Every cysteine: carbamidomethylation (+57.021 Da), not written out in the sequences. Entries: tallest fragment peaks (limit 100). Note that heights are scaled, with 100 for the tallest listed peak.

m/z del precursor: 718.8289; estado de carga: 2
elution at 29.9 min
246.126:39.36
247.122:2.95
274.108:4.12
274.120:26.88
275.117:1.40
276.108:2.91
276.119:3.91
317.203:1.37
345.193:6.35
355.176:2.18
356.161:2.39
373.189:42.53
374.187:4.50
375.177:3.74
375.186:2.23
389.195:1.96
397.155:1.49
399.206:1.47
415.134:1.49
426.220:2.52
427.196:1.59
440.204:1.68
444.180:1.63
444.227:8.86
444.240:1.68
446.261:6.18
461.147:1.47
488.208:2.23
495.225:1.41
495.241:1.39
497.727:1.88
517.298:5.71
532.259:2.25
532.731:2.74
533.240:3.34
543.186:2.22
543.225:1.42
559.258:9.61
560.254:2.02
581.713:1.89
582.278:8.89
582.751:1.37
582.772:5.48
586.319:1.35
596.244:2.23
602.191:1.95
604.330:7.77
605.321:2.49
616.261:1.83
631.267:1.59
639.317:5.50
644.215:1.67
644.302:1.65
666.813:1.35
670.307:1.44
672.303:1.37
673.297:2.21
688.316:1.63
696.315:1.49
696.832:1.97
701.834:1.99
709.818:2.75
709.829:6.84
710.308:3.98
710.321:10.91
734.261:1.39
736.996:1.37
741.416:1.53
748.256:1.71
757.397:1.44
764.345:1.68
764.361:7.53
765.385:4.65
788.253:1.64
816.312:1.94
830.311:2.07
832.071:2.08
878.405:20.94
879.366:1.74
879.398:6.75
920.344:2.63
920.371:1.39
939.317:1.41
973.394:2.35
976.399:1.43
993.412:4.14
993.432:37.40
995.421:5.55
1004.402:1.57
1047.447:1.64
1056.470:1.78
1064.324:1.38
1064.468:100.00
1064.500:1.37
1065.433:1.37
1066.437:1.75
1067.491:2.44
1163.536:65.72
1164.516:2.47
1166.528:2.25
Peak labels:
| m/z | ion |
|---|---|
| 446.261 | y4 |
| 517.298 | y5 |
| 604.330 | y6 |
| 764.361 | y7 |
| 878.405 | y8 |
| 993.432 | y9 |
| 1064.468 | y10 |
| 1163.536 | y11 |
| 582.278 | y11^2 |
| 274.120 | b2 |
| 373.189 | b3 |
| 444.227 | b4 |
| 559.258 | b5 |
| 673.297 | b6 |
| 586.319 | y6-H2O |
| 976.399 | y9-NH3 |
| 488.208 | y9-H2O^2 |
| 1047.447 | y10-NH3 |
| 355.176 | b3-H2O |
| 426.220 | b4-H2O |
| 973.394 | b9-H2O |
| 246.126 | a2 |
| 345.193 | a3 |
| 709.829 | p-H2O^2 |
| 710.321 | p-NH3^2 |
| 461.147 | internal-ADNC |
Best match: CLVADNCSAEGLK, 0.99
Modified residues: only the fixed ones; Calculated monoisotopic mass: 1435.6436 Da; Precursor mass error: -0.2 ppm; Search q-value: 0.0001; Protein match: Glyoxylate reductase (NEF87_002044, A0ABY6HQJ2); Location: 7-19; Protein's organism: Candidatus Lokiarchaeum; Order not shown by the fragments: C1-L2, E10-K13

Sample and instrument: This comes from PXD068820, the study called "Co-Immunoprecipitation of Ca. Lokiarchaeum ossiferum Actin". organism=Candidatus Lokiarchaeum ossiferum. Experimental condition: material: formaldehyde-crosslinked cell lysate; treatment: anti-Lokiactin antibody pull-down; extract: immunoprecipitation, on-bead digest. Digest: trypsin. Spectra from timsTOF HT.